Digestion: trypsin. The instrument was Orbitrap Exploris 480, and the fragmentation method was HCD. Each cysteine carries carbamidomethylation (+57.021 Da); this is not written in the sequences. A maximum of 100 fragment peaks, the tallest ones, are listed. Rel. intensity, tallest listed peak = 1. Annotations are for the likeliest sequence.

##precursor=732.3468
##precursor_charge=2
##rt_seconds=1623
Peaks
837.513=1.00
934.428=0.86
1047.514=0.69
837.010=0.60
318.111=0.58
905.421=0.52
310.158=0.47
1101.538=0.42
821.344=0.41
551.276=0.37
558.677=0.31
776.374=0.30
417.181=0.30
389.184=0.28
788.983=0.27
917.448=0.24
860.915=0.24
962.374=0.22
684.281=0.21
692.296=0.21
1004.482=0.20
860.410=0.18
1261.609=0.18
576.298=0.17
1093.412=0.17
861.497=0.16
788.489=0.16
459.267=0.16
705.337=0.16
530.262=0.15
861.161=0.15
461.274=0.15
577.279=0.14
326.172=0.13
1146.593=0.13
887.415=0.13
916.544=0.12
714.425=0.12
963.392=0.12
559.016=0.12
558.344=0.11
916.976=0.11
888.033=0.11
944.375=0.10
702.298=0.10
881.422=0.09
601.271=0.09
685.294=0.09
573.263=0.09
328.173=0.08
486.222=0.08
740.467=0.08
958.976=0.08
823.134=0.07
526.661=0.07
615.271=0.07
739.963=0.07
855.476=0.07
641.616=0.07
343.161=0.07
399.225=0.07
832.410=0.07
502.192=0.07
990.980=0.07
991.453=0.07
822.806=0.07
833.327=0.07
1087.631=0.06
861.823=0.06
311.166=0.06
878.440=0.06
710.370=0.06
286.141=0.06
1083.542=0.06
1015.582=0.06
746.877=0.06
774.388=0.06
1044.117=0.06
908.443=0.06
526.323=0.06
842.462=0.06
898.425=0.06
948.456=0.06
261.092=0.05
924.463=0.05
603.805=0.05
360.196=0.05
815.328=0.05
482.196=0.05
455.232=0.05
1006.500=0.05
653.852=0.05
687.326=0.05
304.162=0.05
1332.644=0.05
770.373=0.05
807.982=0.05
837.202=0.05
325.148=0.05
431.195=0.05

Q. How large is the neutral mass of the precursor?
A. Evaluating 2 × (m/z − 1.00728) gives 1462.679 Da.

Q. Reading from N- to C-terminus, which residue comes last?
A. Arginine, written R.

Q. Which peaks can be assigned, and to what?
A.
y2 +ER: 304.162
y4 +CL: 577.279
y5 +D: 692.296
y6 +E: 821.344
y7 +L: 934.428
y8 +I: 1047.514
y9 +V: 1146.593
y10 +D: 1261.609
y11 +A: 1332.644
b3 +MAD: 318.111
b4 +V: 417.181
b5 +I: 530.262
b8 +LED: 887.415
a4: 389.184
internal ADV: 286.141
internal ADVI: 399.225

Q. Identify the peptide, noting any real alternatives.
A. {"MADVILEDCLER": 0.99}

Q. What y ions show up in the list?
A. y2, y4, y5, y6, y7, y8, y9, y10 and y11.

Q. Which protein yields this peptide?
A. Serine/threonine protein kinase (BHS09_33425, A0AAE6KVG6), residues 22 to 33; number of other genes with the same peptide: 1.

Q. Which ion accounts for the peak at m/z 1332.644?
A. You are looking at y11 at m/z 1332.644, which corresponds to the last 11 residues (ADVILEDCLER), charge 1+.

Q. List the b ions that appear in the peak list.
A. b3, b4, b5 and b8.